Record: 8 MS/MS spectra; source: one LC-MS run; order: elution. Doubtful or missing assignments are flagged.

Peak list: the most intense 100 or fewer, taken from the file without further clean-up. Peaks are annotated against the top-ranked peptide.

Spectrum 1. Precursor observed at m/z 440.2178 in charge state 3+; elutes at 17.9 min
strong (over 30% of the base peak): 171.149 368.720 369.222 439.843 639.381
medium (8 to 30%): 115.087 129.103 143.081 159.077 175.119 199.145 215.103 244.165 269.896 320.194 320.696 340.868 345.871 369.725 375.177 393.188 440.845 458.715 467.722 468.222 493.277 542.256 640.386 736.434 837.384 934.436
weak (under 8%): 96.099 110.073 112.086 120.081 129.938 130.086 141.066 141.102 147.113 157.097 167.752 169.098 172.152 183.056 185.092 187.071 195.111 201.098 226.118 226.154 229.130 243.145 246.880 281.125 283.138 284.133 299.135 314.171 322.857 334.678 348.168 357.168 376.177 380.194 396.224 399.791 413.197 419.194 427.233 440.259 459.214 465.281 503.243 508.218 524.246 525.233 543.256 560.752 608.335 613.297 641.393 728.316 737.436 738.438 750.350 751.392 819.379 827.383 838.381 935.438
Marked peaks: 175.119 is y1+ +R; 393.188 is y2+ +W[Dioxidation]; 508.218 is y3+ +D; 750.350 is y5+ +NK; 837.384 is y6+ +S; 419.194 is y6++; 934.436 is y7+ +P; 467.722 is y7++; 503.243 is y8++ +A; 560.752 is y9++ +D; 199.145 is b2+ +VV; 314.171 is b3+ +D; 375.177 is y2-H2O+; 819.379 is y6-H2O+; 458.715 is y7-H2O++; 171.149 is a2+; 281.125 is internal PSN-H2O; 299.135 is internal PSN; 542.256 is internal PSNKD; 112.086 is immonium R-NH3; 172.152 is a2+ iso1; 376.177 is y2-H2O+ iso1; 459.214 is y7-H2O++ iso1; 468.222 is y7++ iso1; 543.256 is internal PSNKD iso1; 838.381 is y6+ iso1; 935.438 is y7+ iso1
Putative peptide: VVDAPSNKDW[Dioxidation]R
Estimated probability: 0.90
Modifications: dioxidation on W10
Molecular formula: C56H87N17O20
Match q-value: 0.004
From protein: Glyceraldehyde-3-phosphate dehydrogenase (ASPBRDRAFT_196232, A0A1L9UKG1)

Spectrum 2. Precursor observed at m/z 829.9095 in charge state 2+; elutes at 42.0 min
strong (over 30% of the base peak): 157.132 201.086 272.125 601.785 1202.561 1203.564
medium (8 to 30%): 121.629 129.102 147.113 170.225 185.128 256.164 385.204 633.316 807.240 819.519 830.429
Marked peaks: 147.113 is y1+ +K; 1202.561 is y10+; 601.785 is y10++; 185.128 is b2+ +AI; 256.164 is b3+ +A; 385.204 is b4+ +E; 129.102 is y1-H2O+; 157.132 is a2+; 201.086 is internal AE; 272.125 is internal AEA; 1203.564 is y10+ iso1
Putative peptide: AIAEAPGLDDKDWEK at M+1
Estimated probability: 0.90
Modifications: none
Molecular formula: C73H112N18O26
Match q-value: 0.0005
From protein: Fatty acid synthase subunit beta (ASPBRDRAFT_194025, A0A1L9UV02)

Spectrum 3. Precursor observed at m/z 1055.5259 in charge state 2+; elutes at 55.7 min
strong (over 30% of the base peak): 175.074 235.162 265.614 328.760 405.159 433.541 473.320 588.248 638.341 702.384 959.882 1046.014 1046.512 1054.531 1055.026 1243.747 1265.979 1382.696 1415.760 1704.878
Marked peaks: 473.320 is y4+; 702.384 is y6+ +ND; 1243.747 is y11+; 1415.760 is y13+ +GD; 1704.878 is y16+ +SSN[Deamidated]; 405.159 is b3+ +C[Carbamidomethyl]PF; 1046.014 is precursor-H2O++; 1046.512 is precursor-H2O++ iso1
Putative peptide: C[Carbamidomethyl]PFSSN[Deamidated]GDTITLLNDKGLR at M+1
Estimated probability: 0.80
Alternative assignments: C[Carbamidomethyl]PFSSNGDTITLLNDKGLR at M+2 (prob. 0.10)
The extra dalton could be deamidation or an isotope peak.
From protein: LTD domain-containing protein (ASPBRDRAFT_61553, A0A1L9V2F2)

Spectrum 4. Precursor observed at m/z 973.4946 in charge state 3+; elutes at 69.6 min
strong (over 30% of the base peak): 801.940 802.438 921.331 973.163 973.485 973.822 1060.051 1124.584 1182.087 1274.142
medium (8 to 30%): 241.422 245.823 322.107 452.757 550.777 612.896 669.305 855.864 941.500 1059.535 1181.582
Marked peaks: 801.940 is y14++; 1059.535 is y19++; 1181.582 is y21++ +DE; 1274.142 is y23++ +GK; 973.163 is precursor+++; 802.438 is y14++ iso1; 1182.087 is y21++ iso1
Putative peptide: IADAGKDESVDVDIPFREIGFTGVPNR at M+1
Estimated probability: 0.60

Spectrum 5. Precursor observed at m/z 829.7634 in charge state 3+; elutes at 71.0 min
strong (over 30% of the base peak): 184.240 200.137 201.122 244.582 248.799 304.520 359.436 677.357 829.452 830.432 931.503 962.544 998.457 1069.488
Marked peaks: 962.544 is y8+; 998.457 is b9+; 1069.488 is b10+ +A
Putative peptide: M[Oxidation]ISHEELAAALDQVNDAIVFRK at M+1
Estimated probability: 0.55

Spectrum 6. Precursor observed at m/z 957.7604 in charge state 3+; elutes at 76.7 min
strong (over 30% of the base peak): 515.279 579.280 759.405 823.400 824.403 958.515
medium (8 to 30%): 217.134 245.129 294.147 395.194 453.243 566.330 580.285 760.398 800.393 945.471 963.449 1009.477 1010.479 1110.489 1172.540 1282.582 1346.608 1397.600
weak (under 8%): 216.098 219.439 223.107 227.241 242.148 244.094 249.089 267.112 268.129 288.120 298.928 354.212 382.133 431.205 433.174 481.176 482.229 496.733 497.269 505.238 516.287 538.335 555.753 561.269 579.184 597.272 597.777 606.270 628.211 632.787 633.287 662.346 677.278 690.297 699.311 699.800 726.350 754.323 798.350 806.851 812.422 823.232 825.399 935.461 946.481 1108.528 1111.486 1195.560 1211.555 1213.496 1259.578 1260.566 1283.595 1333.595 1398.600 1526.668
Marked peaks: 294.147 is y2+ +M[Oxidation]K; 395.194 is y3+ +T; 482.229 is y4+ +S; 579.280 is y5+ +P; 726.350 is y6+ +F; 823.400 is y7+ +P; 1009.477 is y8+ +W; 505.238 is y8++; 1172.540 is y9+ +Y; 1259.578 is y10+ +S; 1346.608 is y11+ +S; 242.148 is b3+ +IAG; 453.243 is b6+ +PGG; 566.330 is b7+ +I; 1110.489 is b11+; 1211.555 is b12+ +T; 1282.582 is b13+ +A; 1397.600 is b14+ +D; 515.279 is y5-CH4SO+; 561.269 is y5-H2O+; 662.346 is y6-CH4SO+; 759.405 is y7-CH4SO+; 496.733 is y8-NH3++; 538.335 is a7+; 216.098 is internal QS; 217.134 is internal PF-CO; 244.094 is internal DQ; 245.129 is internal PF; 249.089 is internal TM[Oxidation]; 288.120 is internal TAD; 431.205 is internal WPF; 433.174 is internal PSTM[Oxidation]; 516.287 is y5-CH4SO+ iso1; 580.285 is y5+ iso1; 824.403 is y7+ iso1; 825.399 is y7+ iso2; 1010.479 is y8+ iso1; 1111.486 is b11+ iso1; 1283.595 is b13+ iso1; 1398.600 is b14+ iso1
Putative peptide: IAGPGGISMYM[Dioxidation]TADQSSYWPFPSTM[Oxidation]K
Estimated probability: 0.55
Alternative assignments: IAGPGGISM[Dioxidation]YMTADQSSYWPFPSTM[Oxidation]K (prob. 0.30)
Too few site-determining ions to place the modification firmly.
From protein: linoleate 8R-lipoxygenase (ASPBRDRAFT_127895, A0A1L9UH05)

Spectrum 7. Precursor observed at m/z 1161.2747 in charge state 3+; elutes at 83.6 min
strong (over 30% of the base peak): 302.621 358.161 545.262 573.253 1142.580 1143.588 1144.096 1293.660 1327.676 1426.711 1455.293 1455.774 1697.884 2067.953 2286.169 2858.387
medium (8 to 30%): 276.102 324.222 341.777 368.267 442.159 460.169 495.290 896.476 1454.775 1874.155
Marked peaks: 1142.580 is y10+; 1327.676 is y12+ +NA; 1697.884 is y16+; 2286.169 is y22+; 1454.775 is y28++; 460.169 is b4+; 573.253 is b5+ +L; 896.476 is b8+ +PLI; 442.159 is b4-H2O+; 358.161 is internal DEL; 1143.588 is y10+ iso1
Putative peptide: SQDELPLIVEAPGTAYVGTLVNAPLSFHTEGVR at M+1
Estimated probability: 0.60

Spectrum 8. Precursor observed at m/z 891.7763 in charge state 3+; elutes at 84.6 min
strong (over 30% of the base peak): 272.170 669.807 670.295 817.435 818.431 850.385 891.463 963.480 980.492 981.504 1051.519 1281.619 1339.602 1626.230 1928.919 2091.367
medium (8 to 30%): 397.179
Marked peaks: 272.170 is y2+ +PR; 817.435 is y7+; 980.492 is y8+ +Y; 1051.519 is y9+ +A; 850.385 is b8+; 963.480 is b9+ +I; 669.807 is b12++ +MED; 818.431 is y7+ iso1; 981.504 is y8+ iso1
Putative peptide: ADVLHQADIMEDVAIAYGFNNLPR at M+1
Estimated probability: 0.90
Modifications: none
Molecular formula: C118H182N32O37S
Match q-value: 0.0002
From protein: Phenylalanine--tRNA ligase beta subunit (ASPBRDRAFT_44677, A0A1L9UFR1)

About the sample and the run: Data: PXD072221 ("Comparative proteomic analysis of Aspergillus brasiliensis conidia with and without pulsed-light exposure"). Sample organism: Aspergillus brasiliensis CBS 101740. Shotgun proteomics compared Aspergillus brasiliensis conidia exposed to a high-fluence pulsed-light treatment (xenon lamp) with untreated conidia, to assess molecular alterations such as oxidative damage. Four biological replicates per condition, label-free. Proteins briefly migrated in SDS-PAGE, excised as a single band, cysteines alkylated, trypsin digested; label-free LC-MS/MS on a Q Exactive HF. Recorded for this sample: strain: CBS 101740; material: conidia; treatment: untreated control; dose: 0 J/cm2. The peptides come from proteins digested with trypsin. The spectra were recorded on Q Exactive HF.